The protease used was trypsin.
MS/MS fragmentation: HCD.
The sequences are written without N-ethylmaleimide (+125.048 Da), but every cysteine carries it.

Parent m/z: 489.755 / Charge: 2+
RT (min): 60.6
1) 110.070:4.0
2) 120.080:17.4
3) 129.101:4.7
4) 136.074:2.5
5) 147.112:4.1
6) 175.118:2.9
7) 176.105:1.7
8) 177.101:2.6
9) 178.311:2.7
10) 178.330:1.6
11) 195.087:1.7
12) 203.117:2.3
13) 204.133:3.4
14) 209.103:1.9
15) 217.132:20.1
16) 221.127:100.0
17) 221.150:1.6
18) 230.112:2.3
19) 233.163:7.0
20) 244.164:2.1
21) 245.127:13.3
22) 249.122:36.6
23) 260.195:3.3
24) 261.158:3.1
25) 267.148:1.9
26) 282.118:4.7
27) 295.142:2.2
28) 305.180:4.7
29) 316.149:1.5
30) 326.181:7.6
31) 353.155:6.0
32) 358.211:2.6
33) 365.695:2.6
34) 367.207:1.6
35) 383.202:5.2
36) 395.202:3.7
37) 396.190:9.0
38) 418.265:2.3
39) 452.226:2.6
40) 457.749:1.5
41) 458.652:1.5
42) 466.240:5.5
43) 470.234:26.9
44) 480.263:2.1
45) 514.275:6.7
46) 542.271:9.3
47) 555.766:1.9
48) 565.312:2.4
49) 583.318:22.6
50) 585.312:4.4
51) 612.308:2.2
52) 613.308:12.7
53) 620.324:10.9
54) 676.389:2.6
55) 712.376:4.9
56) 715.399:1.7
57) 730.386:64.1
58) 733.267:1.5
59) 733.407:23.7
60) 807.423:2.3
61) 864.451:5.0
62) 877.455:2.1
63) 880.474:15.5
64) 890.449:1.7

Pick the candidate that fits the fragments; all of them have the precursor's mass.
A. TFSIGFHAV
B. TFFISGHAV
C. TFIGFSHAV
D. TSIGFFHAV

B, TFFISGHAV.

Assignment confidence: confident, 99%
Ion assignments:
ion	m/z
a2	221.127
y7	730.386
b2	249.122
y5	470.234
y6	583.318
F immonium	120.080
b3	396.190
y3	326.181
int. FI-28	233.163
int. SGHA	353.155
y4	383.202
y7-18	712.376
int. SGH	282.118
H immonium	110.070
int. ISGH	395.202
int. FI	261.158
y7^2	365.695
y5-18	452.226
y6-18	565.312
int. FF	295.142
y8	877.455
int. FF-28	267.148
int. HA	209.103
int. GH	195.087